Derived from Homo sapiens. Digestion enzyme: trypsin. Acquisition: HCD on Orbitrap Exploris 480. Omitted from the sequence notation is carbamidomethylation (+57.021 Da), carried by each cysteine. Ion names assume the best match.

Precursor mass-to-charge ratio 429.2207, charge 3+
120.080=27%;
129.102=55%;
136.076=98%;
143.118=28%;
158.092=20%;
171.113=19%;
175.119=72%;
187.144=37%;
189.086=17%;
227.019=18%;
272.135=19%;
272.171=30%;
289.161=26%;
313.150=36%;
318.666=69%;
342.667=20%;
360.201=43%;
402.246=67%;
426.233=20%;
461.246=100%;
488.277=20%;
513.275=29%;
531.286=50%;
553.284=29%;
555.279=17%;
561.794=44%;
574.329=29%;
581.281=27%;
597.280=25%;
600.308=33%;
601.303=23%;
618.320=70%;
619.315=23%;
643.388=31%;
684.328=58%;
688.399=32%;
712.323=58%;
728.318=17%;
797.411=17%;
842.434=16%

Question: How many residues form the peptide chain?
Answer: Peptide length = 11 residues.

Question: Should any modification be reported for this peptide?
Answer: No, none to report.

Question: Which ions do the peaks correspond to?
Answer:
y1 175.119
y3 360.201
y4 461.246
y5 574.329
y10²⁺ 561.794
b5 581.281
b6 712.323
y1-NH3 158.092
y10-NH3²⁺ 553.284
a6 684.328
imm(F) 120.080
imm(Y) 136.076

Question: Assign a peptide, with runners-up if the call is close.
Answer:
- YFRGGMLTNAR, probability 98%

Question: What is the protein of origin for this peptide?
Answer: Small ribosomal subunit protein uS2m (MRPS2, Q9Y399), residues 170 to 180.

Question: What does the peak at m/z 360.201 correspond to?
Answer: For m/z 360.201, the assignment is y3: the last 3 residues (NAR), charge 1+.

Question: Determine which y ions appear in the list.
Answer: y1, y3, y4, y5 and y10.